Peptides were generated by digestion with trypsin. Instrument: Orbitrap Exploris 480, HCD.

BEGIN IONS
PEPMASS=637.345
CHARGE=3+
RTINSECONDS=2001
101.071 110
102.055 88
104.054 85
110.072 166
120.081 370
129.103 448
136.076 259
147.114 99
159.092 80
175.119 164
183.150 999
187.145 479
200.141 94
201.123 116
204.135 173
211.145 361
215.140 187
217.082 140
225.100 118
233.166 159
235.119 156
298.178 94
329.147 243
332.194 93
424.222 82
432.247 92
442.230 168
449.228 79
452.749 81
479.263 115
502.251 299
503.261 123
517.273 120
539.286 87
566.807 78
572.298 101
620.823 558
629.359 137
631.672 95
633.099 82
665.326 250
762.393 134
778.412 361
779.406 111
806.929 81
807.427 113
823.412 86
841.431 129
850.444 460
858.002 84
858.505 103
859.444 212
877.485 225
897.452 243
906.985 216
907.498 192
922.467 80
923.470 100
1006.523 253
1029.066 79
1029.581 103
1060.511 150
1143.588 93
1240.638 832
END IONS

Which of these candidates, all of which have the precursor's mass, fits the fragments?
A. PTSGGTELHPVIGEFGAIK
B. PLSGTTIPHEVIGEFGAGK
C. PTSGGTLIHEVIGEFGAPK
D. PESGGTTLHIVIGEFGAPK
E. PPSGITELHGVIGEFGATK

Best fit: B
Count of matched b and y ions: 2 for A, 20 for B, 2 for C, 2 for D and 2 for E.

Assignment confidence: secure, 99%
Ions assigned:
immonium E	102.055
immonium H	110.072
immonium F	120.081
y1-18	129.103
y1	147.114
a2	183.150
int(TI-28)	187.145
int(LS)	201.123
y2	204.135
b2	211.145
int(TI)	215.140
int(PH)	235.119
b3	298.178
y4	332.194
b9^2	452.749
y5	479.263
b10^2	517.273
b6-18	539.286
b11^2	566.807
y11^2	572.298
y12^2	620.823
precursor-17^3	631.672
y7	665.326
y8	778.412
y16^2	806.929
y16^2 isotope	807.427
y17-18^2	841.431
y17^2	850.444
y9	877.485
y18^2	906.985
y10	1006.523
y11	1143.588
y12	1240.638